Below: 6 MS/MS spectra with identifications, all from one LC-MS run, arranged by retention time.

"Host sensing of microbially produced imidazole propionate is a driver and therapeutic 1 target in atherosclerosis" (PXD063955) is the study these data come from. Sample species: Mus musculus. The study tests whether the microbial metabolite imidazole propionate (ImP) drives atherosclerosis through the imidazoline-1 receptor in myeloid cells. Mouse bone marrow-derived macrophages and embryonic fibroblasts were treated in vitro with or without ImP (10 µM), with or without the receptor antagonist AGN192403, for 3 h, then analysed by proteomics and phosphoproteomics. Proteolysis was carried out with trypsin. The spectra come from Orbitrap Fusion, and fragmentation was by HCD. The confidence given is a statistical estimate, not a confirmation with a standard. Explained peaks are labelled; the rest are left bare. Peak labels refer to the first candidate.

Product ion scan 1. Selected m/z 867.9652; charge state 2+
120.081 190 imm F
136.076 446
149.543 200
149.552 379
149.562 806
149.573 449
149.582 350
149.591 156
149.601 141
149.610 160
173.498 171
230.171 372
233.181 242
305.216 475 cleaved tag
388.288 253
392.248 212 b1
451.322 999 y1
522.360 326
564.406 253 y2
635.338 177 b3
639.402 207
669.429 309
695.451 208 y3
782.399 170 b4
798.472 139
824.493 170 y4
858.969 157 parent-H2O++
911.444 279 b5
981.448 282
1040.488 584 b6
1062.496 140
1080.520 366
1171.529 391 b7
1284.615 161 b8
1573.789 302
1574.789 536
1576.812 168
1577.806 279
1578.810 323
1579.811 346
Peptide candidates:
* (tmtpro)-SENFEEMLK(tmtpro)	0.99

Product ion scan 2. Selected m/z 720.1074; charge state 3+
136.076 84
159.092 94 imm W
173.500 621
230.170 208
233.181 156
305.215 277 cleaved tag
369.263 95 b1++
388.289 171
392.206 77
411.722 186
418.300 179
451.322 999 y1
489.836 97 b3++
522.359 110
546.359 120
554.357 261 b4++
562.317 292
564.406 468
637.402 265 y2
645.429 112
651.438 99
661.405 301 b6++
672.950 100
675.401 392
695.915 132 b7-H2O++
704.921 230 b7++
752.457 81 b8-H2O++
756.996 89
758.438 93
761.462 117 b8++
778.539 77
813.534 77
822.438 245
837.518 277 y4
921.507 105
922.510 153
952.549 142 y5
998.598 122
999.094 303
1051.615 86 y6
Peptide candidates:
* (tmtpro)-K(tmtpro)LQEVDSLWK(tmtpro)	0.99
Further peaks fit a co-eluting peptide: (tmtpro)-DAALM(ox)VTNDGATILK(tmtpro), charge 3, m/z 719.74; its peaks: b3 562.32, y2 564.41, b4 675.40, y4 778.54, b5 822.44, b6 921.51

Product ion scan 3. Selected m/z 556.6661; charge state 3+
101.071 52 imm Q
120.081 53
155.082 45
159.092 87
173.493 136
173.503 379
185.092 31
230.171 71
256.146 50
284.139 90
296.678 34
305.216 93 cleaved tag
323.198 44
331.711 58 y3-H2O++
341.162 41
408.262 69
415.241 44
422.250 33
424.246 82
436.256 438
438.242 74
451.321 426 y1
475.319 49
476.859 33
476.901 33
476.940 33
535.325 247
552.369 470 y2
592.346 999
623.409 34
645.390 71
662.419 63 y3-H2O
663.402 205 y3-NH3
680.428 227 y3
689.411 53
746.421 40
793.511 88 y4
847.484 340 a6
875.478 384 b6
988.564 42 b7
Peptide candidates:
* (tmtpro)-EIEAAGLQTK(tmtpro)	0.90

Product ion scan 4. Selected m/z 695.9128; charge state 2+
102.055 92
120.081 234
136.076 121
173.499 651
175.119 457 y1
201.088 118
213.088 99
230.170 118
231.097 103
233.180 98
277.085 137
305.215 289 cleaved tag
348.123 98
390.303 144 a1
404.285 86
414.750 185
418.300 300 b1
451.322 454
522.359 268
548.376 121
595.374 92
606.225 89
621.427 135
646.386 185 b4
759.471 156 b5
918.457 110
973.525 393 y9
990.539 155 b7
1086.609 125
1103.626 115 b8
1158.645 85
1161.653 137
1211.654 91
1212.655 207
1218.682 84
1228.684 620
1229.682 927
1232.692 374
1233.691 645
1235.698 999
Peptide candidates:
* (tmtpro)-LGGNIC(cam)ALLR	0.99

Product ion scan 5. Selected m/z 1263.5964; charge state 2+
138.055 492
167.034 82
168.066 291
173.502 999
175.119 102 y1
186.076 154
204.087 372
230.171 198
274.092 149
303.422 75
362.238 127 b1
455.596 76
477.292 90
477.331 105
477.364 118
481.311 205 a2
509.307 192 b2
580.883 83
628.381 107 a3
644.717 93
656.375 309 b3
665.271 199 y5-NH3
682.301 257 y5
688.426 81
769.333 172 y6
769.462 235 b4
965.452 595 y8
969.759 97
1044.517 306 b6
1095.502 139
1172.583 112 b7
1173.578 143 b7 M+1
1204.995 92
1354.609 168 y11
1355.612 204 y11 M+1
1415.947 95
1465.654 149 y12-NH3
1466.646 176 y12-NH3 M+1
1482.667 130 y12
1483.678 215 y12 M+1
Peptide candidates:
* (tmtpro)-GFFIC(cam)DQPYEPVSPYSC(cam)R	0.99

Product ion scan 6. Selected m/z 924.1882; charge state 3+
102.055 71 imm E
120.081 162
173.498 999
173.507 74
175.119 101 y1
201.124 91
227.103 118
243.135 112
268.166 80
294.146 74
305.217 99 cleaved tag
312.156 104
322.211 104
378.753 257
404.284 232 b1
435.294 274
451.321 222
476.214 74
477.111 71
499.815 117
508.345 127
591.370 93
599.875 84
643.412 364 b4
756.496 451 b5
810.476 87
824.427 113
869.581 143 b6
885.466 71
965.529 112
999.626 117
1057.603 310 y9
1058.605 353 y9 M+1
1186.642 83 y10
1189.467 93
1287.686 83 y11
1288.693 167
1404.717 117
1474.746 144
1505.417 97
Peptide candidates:
* (tmtpro)-VPAALLEVTVADTEPTQTQTLLR	0.90